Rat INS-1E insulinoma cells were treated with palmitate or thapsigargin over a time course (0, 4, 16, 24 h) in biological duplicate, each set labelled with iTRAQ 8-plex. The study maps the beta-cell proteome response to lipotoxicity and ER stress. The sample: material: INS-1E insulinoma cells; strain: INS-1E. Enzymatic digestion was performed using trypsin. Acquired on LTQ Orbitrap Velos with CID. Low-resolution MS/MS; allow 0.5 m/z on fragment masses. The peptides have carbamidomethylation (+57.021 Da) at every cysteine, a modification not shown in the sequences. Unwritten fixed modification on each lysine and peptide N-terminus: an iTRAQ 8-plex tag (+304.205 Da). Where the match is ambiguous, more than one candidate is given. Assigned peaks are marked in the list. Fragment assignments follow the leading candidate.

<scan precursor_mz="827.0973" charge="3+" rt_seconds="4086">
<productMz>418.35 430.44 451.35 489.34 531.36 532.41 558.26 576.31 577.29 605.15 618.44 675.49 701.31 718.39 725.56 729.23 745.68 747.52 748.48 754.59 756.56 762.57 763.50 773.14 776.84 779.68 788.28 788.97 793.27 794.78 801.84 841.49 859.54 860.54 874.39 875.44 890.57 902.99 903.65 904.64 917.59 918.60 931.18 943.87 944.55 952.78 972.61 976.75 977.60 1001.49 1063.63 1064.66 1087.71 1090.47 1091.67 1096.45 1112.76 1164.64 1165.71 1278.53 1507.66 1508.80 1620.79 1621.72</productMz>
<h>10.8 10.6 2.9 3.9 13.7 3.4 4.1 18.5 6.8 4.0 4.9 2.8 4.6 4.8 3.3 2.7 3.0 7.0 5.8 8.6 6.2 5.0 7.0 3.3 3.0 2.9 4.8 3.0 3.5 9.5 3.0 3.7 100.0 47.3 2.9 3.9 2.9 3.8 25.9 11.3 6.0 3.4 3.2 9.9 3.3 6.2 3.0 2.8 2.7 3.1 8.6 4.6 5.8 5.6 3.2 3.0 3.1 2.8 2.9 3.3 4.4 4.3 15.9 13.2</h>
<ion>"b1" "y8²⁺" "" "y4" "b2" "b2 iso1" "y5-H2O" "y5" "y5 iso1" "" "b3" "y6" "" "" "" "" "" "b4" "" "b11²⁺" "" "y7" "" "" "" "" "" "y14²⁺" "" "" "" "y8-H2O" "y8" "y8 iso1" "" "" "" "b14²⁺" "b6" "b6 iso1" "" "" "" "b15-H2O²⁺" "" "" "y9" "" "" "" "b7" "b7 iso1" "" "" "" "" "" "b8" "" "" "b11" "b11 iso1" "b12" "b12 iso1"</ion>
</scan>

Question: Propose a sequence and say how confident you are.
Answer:
  LLSEGVCTNDNIPSVSSINR (confidence 0.99)

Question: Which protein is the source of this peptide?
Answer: Paired box protein Pax-6 (Pax6, P63016, Rattus norvegicus), residues 106 to 125.

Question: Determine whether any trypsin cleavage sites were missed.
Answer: Zero.

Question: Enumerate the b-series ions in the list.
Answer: b1, b2, b3, b4, b6, b7, b8, b11, b12 and b14.